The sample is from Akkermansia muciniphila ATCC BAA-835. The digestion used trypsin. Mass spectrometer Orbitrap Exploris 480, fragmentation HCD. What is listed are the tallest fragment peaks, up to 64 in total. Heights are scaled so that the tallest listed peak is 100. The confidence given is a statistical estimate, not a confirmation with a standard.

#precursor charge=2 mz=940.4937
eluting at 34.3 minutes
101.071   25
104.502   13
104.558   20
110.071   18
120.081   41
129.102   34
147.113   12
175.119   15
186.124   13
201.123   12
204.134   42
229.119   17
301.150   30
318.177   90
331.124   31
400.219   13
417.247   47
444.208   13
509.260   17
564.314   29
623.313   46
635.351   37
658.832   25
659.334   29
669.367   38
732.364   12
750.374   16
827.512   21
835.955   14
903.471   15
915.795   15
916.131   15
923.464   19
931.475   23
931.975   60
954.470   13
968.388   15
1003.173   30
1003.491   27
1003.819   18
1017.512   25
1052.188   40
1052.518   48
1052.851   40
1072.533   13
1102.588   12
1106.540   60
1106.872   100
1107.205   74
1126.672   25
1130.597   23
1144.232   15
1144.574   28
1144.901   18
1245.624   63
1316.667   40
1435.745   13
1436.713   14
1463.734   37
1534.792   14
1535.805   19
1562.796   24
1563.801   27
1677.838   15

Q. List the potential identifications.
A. LGQRVDSFNIDAFVNGK
Match probability: 90%
Competing matches: none

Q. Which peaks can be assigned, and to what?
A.
mz,ion
147.113,y1
204.134,y2
318.177,y3
417.247,y4
564.314,y5
635.351,y6
750.374,y7
669.367,b6
903.471,b8
1017.512,b9
509.260,b9²⁺
1130.597,b10
1245.624,b11
623.313,b11²⁺
1316.667,b12
658.832,b12²⁺
1463.734,b13
732.364,b13²⁺
1562.796,b14
129.102,y1-H2O
186.124,y2-H2O
301.150,y3-NH3
400.219,y4-NH3
1563.801,y14-H2O
1534.792,a14
931.475,precursor-H2O²⁺
931.975,precursor-NH3²⁺
201.123,ID-CO internal
229.119,ID internal
101.071,immonium Q
120.081,immonium F
659.334,b12²⁺ M+1
1535.805,a14 M+1

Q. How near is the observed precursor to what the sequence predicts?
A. Taking 940.4867 as the calculated m/z, the error equals +7.5 ppm.

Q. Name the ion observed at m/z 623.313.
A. The peak at m/z 623.313 is assigned to b11²⁺, which represents the first 11 residues (LGQRVDSFNID), charge 2+.

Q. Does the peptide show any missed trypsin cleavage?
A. No cut occurred after R4, so the count is 1.

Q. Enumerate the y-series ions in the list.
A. y1, y2, y3, y4, y5, y6 and y7.